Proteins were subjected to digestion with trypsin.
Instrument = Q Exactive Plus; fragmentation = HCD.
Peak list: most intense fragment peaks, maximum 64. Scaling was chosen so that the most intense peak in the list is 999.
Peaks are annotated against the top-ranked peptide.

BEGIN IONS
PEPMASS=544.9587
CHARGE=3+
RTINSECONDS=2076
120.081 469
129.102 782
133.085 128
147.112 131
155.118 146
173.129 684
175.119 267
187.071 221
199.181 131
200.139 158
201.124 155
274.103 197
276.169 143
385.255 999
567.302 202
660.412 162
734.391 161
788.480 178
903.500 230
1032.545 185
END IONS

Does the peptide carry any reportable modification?
None to report.

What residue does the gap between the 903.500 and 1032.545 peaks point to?
The spacing of 129.045 matches glutamate (E), whose residue mass is 129.043.

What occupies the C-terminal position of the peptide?
R (arginine).

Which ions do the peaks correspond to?
imm(F): 120.081
a2: 173.129
y1: 175.119
GE internal: 187.071
b2: 201.124
SGE internal: 274.103
FK internal: 276.169
y3: 385.255
y9²⁺: 567.302
y5: 660.412
y6: 788.480
y7: 903.500
y8: 1032.545

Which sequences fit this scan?
LSGELTEDQFKPLR
Conf.: very high, 99%

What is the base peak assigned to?
Identity of m/z 385.255: y3 - the last 3 residues (PLR), charge 1+.

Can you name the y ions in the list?
y1, y3, y5, y6, y7, y8 and y9.